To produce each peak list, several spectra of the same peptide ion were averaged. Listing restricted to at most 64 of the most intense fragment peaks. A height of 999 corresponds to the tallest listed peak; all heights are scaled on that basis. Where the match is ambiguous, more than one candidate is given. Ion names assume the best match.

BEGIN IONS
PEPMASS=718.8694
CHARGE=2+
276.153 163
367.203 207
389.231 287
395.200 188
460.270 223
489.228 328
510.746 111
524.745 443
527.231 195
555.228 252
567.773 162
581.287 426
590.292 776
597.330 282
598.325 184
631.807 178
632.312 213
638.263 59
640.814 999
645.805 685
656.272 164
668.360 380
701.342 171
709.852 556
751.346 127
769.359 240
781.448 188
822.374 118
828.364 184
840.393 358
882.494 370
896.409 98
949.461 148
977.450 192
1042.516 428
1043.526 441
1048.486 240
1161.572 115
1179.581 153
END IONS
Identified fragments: y2 = 276.153 | y3 = 389.231 | y4 = 460.270 | y5 = 597.330 | y6 = 668.360 | y7 = 781.448 | y8 = 882.494 | y9 = 1042.516 | y10 = 1179.581 | y10++ = 590.292 | y11++ = 640.814 | b4 = 395.200 | b5 = 555.228 | b6 = 656.272 | b7 = 769.359 | b8 = 840.393 | b9 = 977.450 | b9++ = 489.228 | b10 = 1048.486 | b10++ = 524.745 | b11 = 1161.572 | b11++ = 581.287 | b12++ = 645.805 | y11-H2O++ = 631.807 | y11-NH3++ = 632.312 | b6-H2O = 638.263 | b7-H2O = 751.346 | b8-H2O = 822.374 | a4 = 367.203 | a5 = 527.231 | a9 = 949.461 | p-H2O++ = 709.852 | y5 M+1 = 598.325 | y9 M+1 = 1043.526
Match: GVTHC[+57.0215]TIAHALEK
Estimated confidence: 99%
Molecular formula: C61H101N19O19S
Share of listed intensity explained: 93%
Bond coverage: 11 of 12
Organism: Zea mays
Stretches of unproven order: G1-V2

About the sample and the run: Sample organism: Zea mays. Fragmentation was carried out by CID.